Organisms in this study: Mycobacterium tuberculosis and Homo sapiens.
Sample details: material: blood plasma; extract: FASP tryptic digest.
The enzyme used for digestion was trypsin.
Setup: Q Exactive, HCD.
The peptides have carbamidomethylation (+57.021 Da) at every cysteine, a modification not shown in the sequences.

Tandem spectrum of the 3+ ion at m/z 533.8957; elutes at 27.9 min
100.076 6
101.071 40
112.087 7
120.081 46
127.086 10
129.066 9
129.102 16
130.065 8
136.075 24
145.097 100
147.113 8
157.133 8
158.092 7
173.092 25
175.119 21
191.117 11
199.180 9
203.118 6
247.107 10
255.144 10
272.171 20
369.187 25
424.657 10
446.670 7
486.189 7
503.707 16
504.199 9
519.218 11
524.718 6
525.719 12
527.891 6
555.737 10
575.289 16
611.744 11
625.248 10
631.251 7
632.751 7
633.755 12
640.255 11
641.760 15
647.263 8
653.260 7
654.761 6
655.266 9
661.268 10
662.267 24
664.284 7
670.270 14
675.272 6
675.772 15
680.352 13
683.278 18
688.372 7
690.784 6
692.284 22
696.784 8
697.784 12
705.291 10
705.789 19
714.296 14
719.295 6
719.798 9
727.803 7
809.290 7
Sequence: TATSEYQTFFNPR plus a calcium ion in place of two protons (+37.947 Da), site not determined, possible, 40%
Measured neutral mass: 1598.665 Da
Assignments: 145.097: a2 | 120.081: imm(F) | 101.071: imm(Q) | 173.092: b2 | 369.187: y3-NH3 | 136.075: imm(Y) | 175.119: y1 | 272.171: y2 | 705.789: y11-NH3^2+ | 714.296: y11^2+ | 680.352: y5 | 611.744: y9-NH3^2+ | 255.144: y2-NH3 | 705.291: y11-H2O^2+ | 655.266: y10-NH3^2+ | 158.092: y1-NH3 | 112.087: imm(R-NH3) | 527.891: parent-H2O^3+